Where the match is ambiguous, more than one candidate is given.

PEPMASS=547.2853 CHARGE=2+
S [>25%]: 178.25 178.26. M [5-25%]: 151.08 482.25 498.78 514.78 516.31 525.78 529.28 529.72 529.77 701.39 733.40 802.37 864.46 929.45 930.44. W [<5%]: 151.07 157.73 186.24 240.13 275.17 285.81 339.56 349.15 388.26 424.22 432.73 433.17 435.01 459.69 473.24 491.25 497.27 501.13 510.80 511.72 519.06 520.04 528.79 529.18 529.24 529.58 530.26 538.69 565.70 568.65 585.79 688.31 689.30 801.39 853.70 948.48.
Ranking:
  QTYGQQLQK (confident)
Monoisotopic mass: 1092.5564 Da
Precursor error: -0.3 ppm
Cleavages seen: 5 of 8
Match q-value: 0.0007
Protein: Interferon-induced GTP-binding protein Mx1 (MX1, P20591)
Residues: 606-614
Taxon: Homo sapiens
Residues the ladder does not order: Q1-T2, G4-Q5, Q8-K9
Ions assigned: 275.17: y2; 349.15: internal YGQ; 388.26: y3; 424.22: y7-17^2; 432.73: y7^2; 433.17: b4-17; 516.31: y4; 688.31: b6-18; 701.39: y6; 801.39: b7-18; 802.37: b7-17; 864.46: y7; 929.45: b8-18; 930.44: b8-17; 948.48: y8-17

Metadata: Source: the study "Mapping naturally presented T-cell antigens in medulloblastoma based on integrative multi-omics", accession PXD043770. The sample was taken from Homo sapiens. Sample conditions: material: brain tumor tissue; clinical group: medulloblastoma; extract: HLA class I immunoprecipitation (W6/32). Digestion protocol: none (no protease). MS2 spectra: CID, acquired on Orbitrap Fusion Lumos.